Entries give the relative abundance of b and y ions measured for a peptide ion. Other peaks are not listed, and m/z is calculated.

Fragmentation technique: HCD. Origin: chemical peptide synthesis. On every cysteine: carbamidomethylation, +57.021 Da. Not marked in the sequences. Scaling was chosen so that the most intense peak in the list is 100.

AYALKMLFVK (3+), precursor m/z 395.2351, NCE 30
147.1128 | 83 <y1>
235.1077 | 61 <b2>
246.1812 | 41 <y2>
306.1448 | 15 <b3>
383.2382 | 31 <y6++>
393.2496 | 33 <y3>
439.7802 | 23 <y7++>
475.2988 | 52 <y8++>
506.3337 | 34 <y4>
556.8304 | 19 <y9++>
637.3742 | 100 <y5>
765.4691 | 84 <y6>
878.5532 | 23 <y7>
949.5903 | 4 <y8>

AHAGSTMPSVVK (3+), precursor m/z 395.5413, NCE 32
147.1128 | 34 <y1>
173.1284 | 7 <y3++>
209.1033 | 68 <b2>
246.1812 | 34 <y2>
265.1708 | 35 <y5++>
280.1404 | 28 <b3>
337.1619 | 26 <b4>
345.2496 | 12 <y3>
424.1939 | 12 <b5>
432.2816 | 28 <y4>
488.7602 | 8 <y10++>
525.2416 | 34 <b6>
529.3344 | 100 <y5>
656.2820 | 2 <b7>
660.3749 | 4 <y6>

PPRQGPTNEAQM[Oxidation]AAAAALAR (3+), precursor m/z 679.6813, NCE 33
175.1190 | 25 <y1>
195.1128 | 3 <b2>
246.1561 | 4 <y2>
351.2139 | 10 <b3>
359.2401 | 5 <y3>
367.7008 | 2 <b7++>
424.7223 | 27 <b8++>
430.2773 | 18 <y4>
479.2725 | 9 <b4>
489.2436 | 73 <b9++>
495.2635 | 2 <y10++>
501.3144 | 43 <y5>
524.7621 | 49 <b10++>
536.2939 | 12 <b5>
572.3515 | 81 <y6>
588.7914 | 70 <b11++>
643.3886 | 98 <y7>
652.3248 | 4 <y13++>
662.3091 | 33 <b12++>
697.8277 | 9 <b13++>
714.4257 | 100 <y8>
733.3463 | 10 <b14++>
734.3944 | 5 <b7>
751.3750 | 4 <y15++>
768.8648 | 4 <b15++>
848.4373 | 15 <b8>
861.4611 | 38 <y9>
970.4919 | 15 <y19++>
977.4799 | 24 <b9>
989.5197 | 20 <y10>
1048.5171 | 34 <b10>
1060.5568 | 10 <y11>
1176.5756 | 12 <b11>

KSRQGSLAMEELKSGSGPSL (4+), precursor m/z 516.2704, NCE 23
132.1019 | 40 <y1>
219.1339 | 8 <y2>
316.1867 | 8 <y3>
373.2082 | 2 <y4>
379.2194 | 2 <b7++>
414.7379 | 7 <b8++>
423.2400 | 2 <y9++>
480.2582 | 10 <b9++>
515.9399 | 2 <b14+++>
534.9471 | 5 <b15+++>
544.7795 | 12 <b10++>
563.9578 | 3 <b16+++>
582.9650 | 61 <b17+++>
604.2937 | 3 <y7>
609.3008 | 28 <b11++>
615.3159 | 13 <b18+++>
644.3265 | 100 <b19+++>
645.3264 | 7 <y19+++>
665.8428 | 17 <b12++>
729.8903 | 2 <b13++>
732.3887 | 5 <y8>
801.9171 | 2 <b15++>
828.4686 | 2 <b8>
873.9438 | 7 <b17++>

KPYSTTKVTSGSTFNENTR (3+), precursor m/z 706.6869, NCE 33
175.1190 | 25 <y1>
226.1550 | 21 <b2>
390.2096 | 18 <y3>
519.2521 | 21 <y4>
633.2951 | 54 <y5>
678.3457 | 36 <b6>
780.3635 | 43 <y6>
806.4407 | 14 <b7>
865.4212 | 18 <y16++>
881.4112 | 43 <y7>
946.9529 | 21 <y17++>
968.4432 | 36 <y8>
995.4792 | 50 <y18++>
1025.4647 | 64 <y9>
1112.4967 | 89 <y10>
1213.5443 | 100 <y11>
1312.6128 | 39 <y12>

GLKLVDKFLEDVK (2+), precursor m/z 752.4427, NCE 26
147.1128 | 33 <y1>
171.1128 | 4 <b2>
246.1812 | 100 <y2>
299.2078 | 14 <b3>
361.2082 | 18 <y3>
412.2918 | 55 <b4>
490.2508 | 11 <y4>
507.8210 | 2 <b9++>
511.3603 | 28 <b5>
572.3422 | 4 <b10++>
603.3348 | 19 <y5>
626.3872 | 35 <b6>
629.8557 | 30 <b11++>
667.3900 | 61 <y11++>
679.3900 | 28 <b12++>
723.9319 | 7 <y12++>
750.4033 | 20 <y6>
754.4822 | 11 <b7>
878.4982 | 36 <y7>
901.5505 | 7 <b8>
993.5251 | 37 <y8>
1014.6346 | 7 <b9>
1092.5935 | 50 <y9>
1143.6772 | 12 <b10>
1205.6776 | 38 <y10>
1258.7042 | 55 <b11>
1357.7726 | 17 <b12>

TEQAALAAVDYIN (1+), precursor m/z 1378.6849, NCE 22
359.1561 | 2 <b3>
430.1932 | 2 <b4>
501.2303 | 9 <b5>
614.3144 | 26 <b6>
685.3515 | 50 <b7>
694.3406 | 5 <y6>
756.3887 | 82 <b8>
765.3777 | 11 <y7>
855.4570 | 100 <b9>
878.4618 | 6 <y8>
949.4989 | 3 <y9>
970.4840 | 41 <b10>
1133.5474 | 77 <b11>
1148.5946 | 2 <y11>
1246.6313 | 65 <b12>